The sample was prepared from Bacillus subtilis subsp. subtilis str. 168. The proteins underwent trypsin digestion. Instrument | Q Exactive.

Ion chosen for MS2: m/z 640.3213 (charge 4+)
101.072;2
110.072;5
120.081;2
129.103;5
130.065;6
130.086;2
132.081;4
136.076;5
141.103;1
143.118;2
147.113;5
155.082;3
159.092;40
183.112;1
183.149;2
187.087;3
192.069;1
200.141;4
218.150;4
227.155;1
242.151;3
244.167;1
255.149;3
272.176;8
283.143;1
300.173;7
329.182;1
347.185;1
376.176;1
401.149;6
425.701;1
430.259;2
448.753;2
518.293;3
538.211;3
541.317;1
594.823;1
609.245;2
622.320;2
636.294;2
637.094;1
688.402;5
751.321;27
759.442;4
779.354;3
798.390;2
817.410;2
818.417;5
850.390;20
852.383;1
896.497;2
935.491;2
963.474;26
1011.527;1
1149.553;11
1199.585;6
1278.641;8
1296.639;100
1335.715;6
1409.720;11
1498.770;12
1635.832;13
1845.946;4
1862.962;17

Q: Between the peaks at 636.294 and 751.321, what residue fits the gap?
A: The step is 115.027; aspartate (D) has residue mass 115.027 and matches it.

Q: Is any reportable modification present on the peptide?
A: No modification to report.

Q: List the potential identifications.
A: RMQGYDVLWLPGMDHAGIATQAK, probability 99%

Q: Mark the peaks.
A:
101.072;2 [Q immonium]
110.072;5 [H immonium]
120.081;2 [?]
129.103;5 [y_1-H2O]
130.065;6 [?]
130.086;2 [y_1-NH3]
132.081;4 [?]
136.076;5 [Y immonium]
141.103;1 [?]
143.118;2 [?]
147.113;5 [y_1]
155.082;3 [int(PG)]
159.092;40 [W immonium]
183.112;1 [?]
183.149;2 [?]
187.087;3 [?]
192.069;1 [?]
200.141;4 [y_2-H2O]
218.150;4 [y_2]
227.155;1 [?]
242.151;3 [int(AGI)]
244.167;1 [?]
255.149;3 [?]
272.176;8 [int(LW-CO)]
283.143;1 [?]
300.173;7 [int(LW)]
329.182;1 [y_3-NH3]
347.185;1 [?]
376.176;1 [?]
401.149;6 [int(PGMD)]
425.701;1 [b_7++]
430.259;2 [?]
448.753;2 [y_9++]
518.293;3 [y_5]
538.211;3 [int(PGMDH)]
541.317;1 [?]
594.823;1 [?]
609.245;2 [int(PGMDHA)]
622.320;2 [?]
636.294;2 [b_5]
637.094;1 [?]
688.402;5 [y_7]
751.321;27 [b_6]
759.442;4 [y_8]
779.354;3 [?]
798.390;2 [?]
817.410;2 [?]
818.417;5 [?]
850.390;20 [b_7]
852.383;1 [?]
896.497;2 [y_9]
935.491;2 [?]
963.474;26 [b_8]
1011.527;1 [y_10]
1149.553;11 [b_9]
1199.585;6 [y_12]
1278.641;8 [y_13-H2O]
1296.639;100 [y_13]
1335.715;6 [?]
1409.720;11 [y_14]
1498.770;12 [?]
1635.832;13 [?]
1845.946;4 [?]
1862.962;17 [?]

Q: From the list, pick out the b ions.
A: b5, b6, b7, b8 and b9.